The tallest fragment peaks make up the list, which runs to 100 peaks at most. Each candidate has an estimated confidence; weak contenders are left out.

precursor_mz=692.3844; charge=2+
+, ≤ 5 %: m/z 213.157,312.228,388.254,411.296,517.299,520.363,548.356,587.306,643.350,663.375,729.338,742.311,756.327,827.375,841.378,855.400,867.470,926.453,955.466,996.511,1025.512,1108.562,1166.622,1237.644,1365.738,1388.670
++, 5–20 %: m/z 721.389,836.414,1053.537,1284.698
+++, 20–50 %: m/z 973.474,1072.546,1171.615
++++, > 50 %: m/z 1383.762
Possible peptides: {"VLVVHDGFEGLAK": 0.99}
Mods: none; Formula: C64H102N16O18; Calculated mass: 1382.7558 Da; Explained intensity: 91%; Bonds covered: 11 of 12; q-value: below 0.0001; Organism: Mus musculus; Precursor neutral mass: 1382.754 Da
Assigned peaks: 213.16 b2, 312.23 b3, 388.25 y4, 411.30 b4, 517.30 y5, 520.36 a5, 548.36 b5, 663.38 b6, 721.39 y7, 836.41 y8, 867.47 b8, 955.47 y9-H2O, 973.47 y9, 996.51 b9, 1053.54 b10, 1072.55 y10, 1166.62 b11, 1171.62 y11, 1237.64 b12, 1284.70 y12, 1383.76 parent

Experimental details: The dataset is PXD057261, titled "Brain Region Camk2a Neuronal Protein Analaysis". organism=Mus musculus. Experimental condition: extract: BONCAT-labelled protein enrichment (DBCO beads). Proteolysis: trypsin. MS/MS acquired on timsTOF Pro.